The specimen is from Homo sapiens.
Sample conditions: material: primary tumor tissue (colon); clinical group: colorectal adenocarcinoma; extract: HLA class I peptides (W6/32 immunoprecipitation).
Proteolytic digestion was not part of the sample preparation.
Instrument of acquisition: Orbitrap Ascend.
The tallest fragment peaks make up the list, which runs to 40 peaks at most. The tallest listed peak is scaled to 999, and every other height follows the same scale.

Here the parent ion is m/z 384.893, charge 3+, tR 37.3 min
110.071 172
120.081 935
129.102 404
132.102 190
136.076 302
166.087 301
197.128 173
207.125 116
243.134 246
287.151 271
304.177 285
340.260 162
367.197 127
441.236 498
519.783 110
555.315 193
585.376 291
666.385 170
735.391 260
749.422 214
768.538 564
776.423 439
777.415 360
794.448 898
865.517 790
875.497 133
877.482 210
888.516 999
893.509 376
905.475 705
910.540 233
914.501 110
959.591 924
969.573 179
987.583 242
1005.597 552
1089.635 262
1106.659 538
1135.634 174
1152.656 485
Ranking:
1. FRHPKQVQL: very strong
PTMs: none; Calculated monoisotopic mass: 1151.6564 Da; Share of listed intensity explained: 40%; Backbone bonds with an ion: 7 of 8; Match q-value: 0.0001; From protein: tRNA-uridine aminocarboxypropyltransferase 2 (DTWD2, Q8NBA8); Residues: 194-202; Protein's organism: Homo sapiens; Neutral mass: 1151.657 Da; Residues whose order the peaks leave open: P4-K5
Peak identities:
y1 +L 132.10
y8 1005.60
b2 +FR 304.18
b3 +H 441.24
b5 +PK 666.39
b6 +Q 794.45
b7 +V 893.51
y2-NH3 243.13
b2-NH3 287.15
b6-NH3 777.42
b7-H2O 875.50
a7 865.52
imm. H 110.07
imm. F 120.08